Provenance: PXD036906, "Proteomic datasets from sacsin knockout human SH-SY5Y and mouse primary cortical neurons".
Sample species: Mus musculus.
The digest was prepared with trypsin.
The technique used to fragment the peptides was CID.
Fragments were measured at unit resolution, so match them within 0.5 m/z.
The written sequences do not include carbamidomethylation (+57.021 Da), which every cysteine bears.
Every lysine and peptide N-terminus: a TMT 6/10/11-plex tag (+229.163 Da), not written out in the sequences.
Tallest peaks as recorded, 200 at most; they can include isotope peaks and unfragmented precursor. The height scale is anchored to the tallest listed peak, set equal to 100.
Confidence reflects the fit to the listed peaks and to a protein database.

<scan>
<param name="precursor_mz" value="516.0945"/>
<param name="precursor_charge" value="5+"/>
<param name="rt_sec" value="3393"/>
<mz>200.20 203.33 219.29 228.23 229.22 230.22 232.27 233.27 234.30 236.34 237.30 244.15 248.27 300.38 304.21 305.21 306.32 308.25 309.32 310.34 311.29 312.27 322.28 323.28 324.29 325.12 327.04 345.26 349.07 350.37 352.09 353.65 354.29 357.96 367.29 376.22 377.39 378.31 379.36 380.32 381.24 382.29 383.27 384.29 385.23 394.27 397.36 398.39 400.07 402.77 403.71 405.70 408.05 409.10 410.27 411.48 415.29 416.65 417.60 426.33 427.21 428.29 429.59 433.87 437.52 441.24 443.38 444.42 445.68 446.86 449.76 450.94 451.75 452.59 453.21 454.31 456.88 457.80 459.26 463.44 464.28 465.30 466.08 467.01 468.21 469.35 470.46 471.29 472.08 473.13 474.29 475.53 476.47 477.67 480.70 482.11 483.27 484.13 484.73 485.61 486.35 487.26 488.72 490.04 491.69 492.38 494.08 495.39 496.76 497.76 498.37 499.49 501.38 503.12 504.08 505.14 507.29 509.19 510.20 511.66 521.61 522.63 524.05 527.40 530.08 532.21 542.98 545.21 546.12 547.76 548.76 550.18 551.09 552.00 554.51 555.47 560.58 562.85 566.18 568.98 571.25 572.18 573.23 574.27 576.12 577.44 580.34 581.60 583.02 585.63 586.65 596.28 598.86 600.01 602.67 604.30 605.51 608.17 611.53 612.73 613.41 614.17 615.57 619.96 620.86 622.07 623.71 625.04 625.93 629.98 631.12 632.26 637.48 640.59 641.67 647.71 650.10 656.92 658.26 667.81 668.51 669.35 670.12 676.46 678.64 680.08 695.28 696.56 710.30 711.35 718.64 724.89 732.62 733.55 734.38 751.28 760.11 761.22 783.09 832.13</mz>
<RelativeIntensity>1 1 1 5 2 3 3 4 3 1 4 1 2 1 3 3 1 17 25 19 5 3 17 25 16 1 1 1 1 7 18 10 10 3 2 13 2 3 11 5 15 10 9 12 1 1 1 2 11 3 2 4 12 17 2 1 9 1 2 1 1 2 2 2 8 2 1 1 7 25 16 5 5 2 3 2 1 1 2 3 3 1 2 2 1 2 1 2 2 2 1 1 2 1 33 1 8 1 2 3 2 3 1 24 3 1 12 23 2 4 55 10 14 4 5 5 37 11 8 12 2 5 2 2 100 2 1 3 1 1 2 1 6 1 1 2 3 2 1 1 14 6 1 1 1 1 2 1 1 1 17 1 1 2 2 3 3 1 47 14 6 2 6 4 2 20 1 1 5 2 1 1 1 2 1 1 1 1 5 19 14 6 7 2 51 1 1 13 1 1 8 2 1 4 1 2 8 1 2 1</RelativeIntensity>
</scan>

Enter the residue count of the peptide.
Peptide length = 15 residues.

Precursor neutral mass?
M = (m/z − 1.00728) × 5 = 2575.436 Da.

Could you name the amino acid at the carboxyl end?
Lysine (K)

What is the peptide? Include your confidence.
KDPVNETLYPEHYRK
Est. probability: 98%
Runners-up: none in contention

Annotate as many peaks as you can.
y1 = 376.22 | y6^2 = 530.08 | y7^2 = 611.53 | y8^2 = 667.81 | b4^2 = 449.76 | b5^2 = 507.29 | b7^2 = 622.07 | b8^2 = 678.64 | y1 M+1 = 377.39

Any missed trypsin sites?
Missed cleavages: 2; C-terminal to K1 and R14.

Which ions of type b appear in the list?
b4, b5, b7 and b8.